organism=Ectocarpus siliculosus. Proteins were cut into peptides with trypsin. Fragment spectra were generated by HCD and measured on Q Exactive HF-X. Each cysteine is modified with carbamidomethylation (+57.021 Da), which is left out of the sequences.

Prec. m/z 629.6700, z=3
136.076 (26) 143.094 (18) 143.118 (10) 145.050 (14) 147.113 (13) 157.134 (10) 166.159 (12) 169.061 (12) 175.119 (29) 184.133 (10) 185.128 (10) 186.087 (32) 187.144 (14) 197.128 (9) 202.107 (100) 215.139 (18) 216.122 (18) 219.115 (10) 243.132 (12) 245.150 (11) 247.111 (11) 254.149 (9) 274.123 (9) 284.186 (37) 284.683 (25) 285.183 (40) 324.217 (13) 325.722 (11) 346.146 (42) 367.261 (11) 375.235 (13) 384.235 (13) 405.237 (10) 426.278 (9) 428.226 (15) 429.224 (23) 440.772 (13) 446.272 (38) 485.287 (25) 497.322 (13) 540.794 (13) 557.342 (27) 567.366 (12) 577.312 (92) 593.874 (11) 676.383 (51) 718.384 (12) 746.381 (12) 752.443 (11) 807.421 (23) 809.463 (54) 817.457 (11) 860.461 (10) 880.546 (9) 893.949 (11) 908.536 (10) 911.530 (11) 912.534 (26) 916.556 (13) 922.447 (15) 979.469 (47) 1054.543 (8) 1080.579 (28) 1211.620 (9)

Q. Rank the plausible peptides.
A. LNRLPSAGVGDMVMATVR (confidence 99%)

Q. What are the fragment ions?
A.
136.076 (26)[unassigned] 143.094 (18)[unassigned] 143.118 (10)[unassigned] 145.050 (14)[unassigned] 147.113 (13)[unassigned] 157.134 (10)[unassigned] 166.159 (12)[unassigned] 169.061 (12)[unassigned] 175.119 (29)[y1] 184.133 (10)[unassigned] 185.128 (10)[unassigned] 186.087 (32)[unassigned] 187.144 (14)[unassigned] 197.128 (9)[unassigned] 202.107 (100)[unassigned] 215.139 (18)[unassigned] 216.122 (18)[unassigned] 219.115 (10)[unassigned] 243.132 (12)[unassigned] 245.150 (11)[unassigned] 247.111 (11)[unassigned] 254.149 (9)[unassigned] 274.123 (9)[unassigned] 284.186 (37)[unassigned] 284.683 (25)[unassigned] 285.183 (40)[unassigned] 324.217 (13)[unassigned] 325.722 (11)[unassigned] 346.146 (42)[int DMV] 367.261 (11)[unassigned] 375.235 (13)[y3] 384.235 (13)[b3] 405.237 (10)[b8^2] 426.278 (9)[unassigned] 428.226 (15)[unassigned] 429.224 (23)[unassigned] 440.772 (13)[unassigned] 446.272 (38)[y4] 485.287 (25)[unassigned] 497.322 (13)[b4] 540.794 (13)[b11^2] 557.342 (27)[unassigned] 567.366 (12)[unassigned] 577.312 (92)[y5] 593.874 (11)[unassigned] 676.383 (51)[y6] 718.384 (12)[unassigned] 746.381 (12)[unassigned] 752.443 (11)[b7] 807.421 (23)[y7] 809.463 (54)[b8] 817.457 (11)[unassigned] 860.461 (10)[unassigned] 880.546 (9)[unassigned] 893.949 (11)[unassigned] 908.536 (10)[b9] 911.530 (11)[unassigned] 912.534 (26)[unassigned] 916.556 (13)[unassigned] 922.447 (15)[y8] 979.469 (47)[y9] 1054.543 (8)[unassigned] 1080.579 (28)[b11] 1211.620 (9)[b12]

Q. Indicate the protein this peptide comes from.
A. 60S ribosomal protein L23 (Esi_0174_0048, D8LGN4), residues 49 to 66.

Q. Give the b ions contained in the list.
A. b3, b4, b7, b8, b9, b11 and b12.

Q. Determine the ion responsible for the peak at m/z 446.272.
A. The peak at m/z 446.272 is assigned to y4, which represents the last 4 residues (ATVR), charge 1+.

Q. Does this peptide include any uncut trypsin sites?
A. The enzyme failed to cut after R3, giving a count of 1.